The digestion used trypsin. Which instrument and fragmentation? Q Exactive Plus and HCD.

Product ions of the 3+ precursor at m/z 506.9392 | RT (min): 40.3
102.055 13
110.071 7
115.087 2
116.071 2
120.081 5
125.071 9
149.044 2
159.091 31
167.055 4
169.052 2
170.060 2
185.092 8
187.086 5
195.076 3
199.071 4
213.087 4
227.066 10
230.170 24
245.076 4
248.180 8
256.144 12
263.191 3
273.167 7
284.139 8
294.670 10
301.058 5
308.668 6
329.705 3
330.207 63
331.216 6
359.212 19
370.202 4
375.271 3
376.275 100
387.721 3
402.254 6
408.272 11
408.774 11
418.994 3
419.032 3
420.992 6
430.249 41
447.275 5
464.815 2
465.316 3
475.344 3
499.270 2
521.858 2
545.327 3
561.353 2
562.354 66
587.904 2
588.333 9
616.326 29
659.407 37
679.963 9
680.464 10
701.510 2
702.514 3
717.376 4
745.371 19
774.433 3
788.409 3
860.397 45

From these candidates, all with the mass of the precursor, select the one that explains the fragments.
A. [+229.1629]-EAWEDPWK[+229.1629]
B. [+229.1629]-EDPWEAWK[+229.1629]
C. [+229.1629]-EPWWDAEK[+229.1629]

A, namely [+229.1629]-EAWEDPWK[+229.1629]. b and y ions with a match: 11 for A, 3 for B and 2 for C.

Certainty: confident
Ions assigned: {"102.06": "Imm-E", "159.09": "Imm-W", "185.09": "int. DP-CO", "213.09": "int. DP", "227.07": "int. ED-H2O", "230.17": "cleaved tag", "245.08": "int. ED", "256.14": "int. PW-CO", "273.17": "y2-NH3++", "284.14": "int. PW", "330.21": "y3++", "331.22": "a1", "359.21": "b1", "376.28": "y1", "387.72": "y4++", "402.25": "a2", "430.25": "b2", "545.33": "y2-NH3", "562.35": "y2", "588.33": "a3", "616.33": "b3", "659.41": "y3", "717.38": "a4", "745.37": "b4", "774.43": "y4", "860.40": "b5"}